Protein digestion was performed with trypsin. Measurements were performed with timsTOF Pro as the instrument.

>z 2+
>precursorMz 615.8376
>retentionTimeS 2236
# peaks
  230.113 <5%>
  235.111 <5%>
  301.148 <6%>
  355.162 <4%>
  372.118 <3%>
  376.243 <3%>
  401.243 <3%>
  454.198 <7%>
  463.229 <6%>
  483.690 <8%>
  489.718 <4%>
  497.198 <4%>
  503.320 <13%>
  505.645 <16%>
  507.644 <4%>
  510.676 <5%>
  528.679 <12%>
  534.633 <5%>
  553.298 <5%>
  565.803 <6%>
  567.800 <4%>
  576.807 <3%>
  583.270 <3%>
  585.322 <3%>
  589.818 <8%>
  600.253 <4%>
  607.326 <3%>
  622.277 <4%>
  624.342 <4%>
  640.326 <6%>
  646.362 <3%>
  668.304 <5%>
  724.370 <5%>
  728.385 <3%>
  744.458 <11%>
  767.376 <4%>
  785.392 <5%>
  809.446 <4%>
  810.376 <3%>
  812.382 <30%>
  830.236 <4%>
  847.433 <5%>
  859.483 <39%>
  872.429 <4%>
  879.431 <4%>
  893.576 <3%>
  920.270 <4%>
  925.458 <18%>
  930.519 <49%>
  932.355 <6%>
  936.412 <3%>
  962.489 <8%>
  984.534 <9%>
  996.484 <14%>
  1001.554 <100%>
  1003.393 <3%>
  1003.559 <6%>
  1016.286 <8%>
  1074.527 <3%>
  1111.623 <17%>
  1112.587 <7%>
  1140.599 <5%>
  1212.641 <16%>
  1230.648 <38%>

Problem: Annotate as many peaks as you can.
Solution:
* 230.113 = b2
* 301.148 = b3
* 355.162 = b4-17
* 503.320 = y5
* 607.326 = precursor-17^2+
* 744.458 = y7
* 767.376 = b8-18
* 859.483 = y8
* 930.519 = y9
* 984.534 = y10-17
* 1001.554 = y10
* 1111.623 = y11-18
* 1112.587 = y11-17

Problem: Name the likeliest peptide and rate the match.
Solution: TQAADQLGISVK (confidence 0.99)

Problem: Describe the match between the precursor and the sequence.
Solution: Theoretical m/z 615.8381; mass error -0.7 ppm.

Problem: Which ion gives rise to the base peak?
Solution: For m/z 1001.554, the assignment is y10: the last 10 residues (AADQLGISVK), charge 1+.

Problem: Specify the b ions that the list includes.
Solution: b2 and b3.

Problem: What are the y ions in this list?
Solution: y5, y7, y8, y9 and y10.